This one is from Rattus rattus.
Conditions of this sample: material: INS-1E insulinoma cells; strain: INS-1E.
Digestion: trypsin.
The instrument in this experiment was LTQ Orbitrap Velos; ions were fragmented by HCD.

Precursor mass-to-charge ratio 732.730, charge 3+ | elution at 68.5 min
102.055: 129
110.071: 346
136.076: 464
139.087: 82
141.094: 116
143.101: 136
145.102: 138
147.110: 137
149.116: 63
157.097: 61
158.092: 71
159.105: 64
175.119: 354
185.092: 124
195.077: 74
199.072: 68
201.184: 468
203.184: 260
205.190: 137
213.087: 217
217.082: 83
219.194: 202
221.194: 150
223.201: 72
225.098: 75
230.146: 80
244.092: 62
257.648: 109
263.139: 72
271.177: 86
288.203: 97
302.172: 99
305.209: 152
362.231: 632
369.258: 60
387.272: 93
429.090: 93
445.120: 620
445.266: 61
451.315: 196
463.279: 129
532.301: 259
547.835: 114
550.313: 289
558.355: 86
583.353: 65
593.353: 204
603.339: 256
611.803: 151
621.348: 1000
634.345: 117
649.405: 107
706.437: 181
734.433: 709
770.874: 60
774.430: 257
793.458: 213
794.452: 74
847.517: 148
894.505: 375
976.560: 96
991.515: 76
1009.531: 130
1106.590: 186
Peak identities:
175.119 y1 +R
288.203 y2 +L
387.272 y3 +V
649.405 y5 +VY
793.458 y7 +GS
894.505 y8 +T
1009.531 y9 +D
1106.590 y10 +P
362.231 b1 +[+304.2054]-G
463.279 b2 +T
550.313 b3 +S
621.348 b4 +A
734.433 b5 +L
847.517 b6 +L
976.560 b7 +E
158.092 y1-17
271.177 y2-17
369.258 y3-18
991.515 y9-18
445.266 b2-18
532.301 b3-18
603.339 b4-18
593.353 a4
706.437 a5
185.092 int(PD-28)
199.072 int(DT-18)
213.087 int(PD)
217.082 int(DT)
244.092 int(EN)
263.139 int(VY)
102.055 E immonium
136.076 Y immonium
305.209 cleaved tag
794.452 y7 M+1
Suggested sequence: [+304.2054]-GTSALLENPDTGSVYVLR (confidence 98%)
Modified residues: an iTRAQ 8-plex tag on the N-terminus | Molecular formula: C89[13C]7H158N25[15N]O32 | Calculated mass: 2195.1741 Da | Neutral mass: 2195.168 Da | Stretches of unproven order: G12-S13, V14-Y15